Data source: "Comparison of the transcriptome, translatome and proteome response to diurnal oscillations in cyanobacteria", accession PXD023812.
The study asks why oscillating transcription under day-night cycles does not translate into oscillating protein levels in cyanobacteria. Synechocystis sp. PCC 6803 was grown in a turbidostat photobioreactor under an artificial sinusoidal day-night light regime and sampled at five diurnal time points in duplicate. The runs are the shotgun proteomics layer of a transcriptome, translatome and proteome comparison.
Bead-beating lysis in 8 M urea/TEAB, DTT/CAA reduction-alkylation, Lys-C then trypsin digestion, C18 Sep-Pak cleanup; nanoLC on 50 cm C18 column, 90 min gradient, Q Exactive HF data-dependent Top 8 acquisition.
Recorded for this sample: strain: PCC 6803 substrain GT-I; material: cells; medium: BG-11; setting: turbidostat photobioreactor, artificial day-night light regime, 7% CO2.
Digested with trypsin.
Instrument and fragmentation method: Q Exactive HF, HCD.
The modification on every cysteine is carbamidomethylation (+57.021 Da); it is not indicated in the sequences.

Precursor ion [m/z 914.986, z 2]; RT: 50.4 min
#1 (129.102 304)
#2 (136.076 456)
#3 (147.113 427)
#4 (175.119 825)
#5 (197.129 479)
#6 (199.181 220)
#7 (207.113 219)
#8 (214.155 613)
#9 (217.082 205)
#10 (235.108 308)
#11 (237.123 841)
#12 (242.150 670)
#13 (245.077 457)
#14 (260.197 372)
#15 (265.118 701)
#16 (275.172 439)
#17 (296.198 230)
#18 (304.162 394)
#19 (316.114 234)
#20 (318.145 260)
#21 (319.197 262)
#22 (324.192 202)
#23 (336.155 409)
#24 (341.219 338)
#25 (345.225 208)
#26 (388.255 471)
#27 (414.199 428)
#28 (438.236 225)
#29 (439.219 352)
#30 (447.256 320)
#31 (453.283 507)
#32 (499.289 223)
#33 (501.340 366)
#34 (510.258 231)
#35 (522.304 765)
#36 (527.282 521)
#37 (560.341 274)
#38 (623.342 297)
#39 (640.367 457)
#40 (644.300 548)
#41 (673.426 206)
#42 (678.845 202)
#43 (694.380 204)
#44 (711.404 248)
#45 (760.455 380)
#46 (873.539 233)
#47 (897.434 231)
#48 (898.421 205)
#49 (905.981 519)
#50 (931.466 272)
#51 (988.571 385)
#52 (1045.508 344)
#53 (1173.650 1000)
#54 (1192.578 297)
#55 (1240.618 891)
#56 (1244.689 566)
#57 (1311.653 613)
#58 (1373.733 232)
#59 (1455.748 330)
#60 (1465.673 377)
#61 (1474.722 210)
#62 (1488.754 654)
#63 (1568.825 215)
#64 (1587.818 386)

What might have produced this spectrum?
QLVDEAGQDLSLLQTAK - very strong, 99%

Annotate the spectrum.
1173.65 (y11), 242.15 (b2), 1488.75 (y14), 214.16 (a2), 1244.69 (y12), 905.98 (precursor-H2O²⁺), 414.20 (GQDL internal), 147.11 (y1), 1587.82 (y15), 988.57 (y9), 760.46 (y7), 439.22 (b4-NH3), 341.22 (b3), 447.26 (y4), 129.10 (y1-H2O), 560.34 (y5), 319.20 (y3), 316.11 (DEA internal), 873.54 (y8), 1373.73 (y13), 438.24 (b4-H2O), 673.43 (y6), 324.19 (b3-NH3)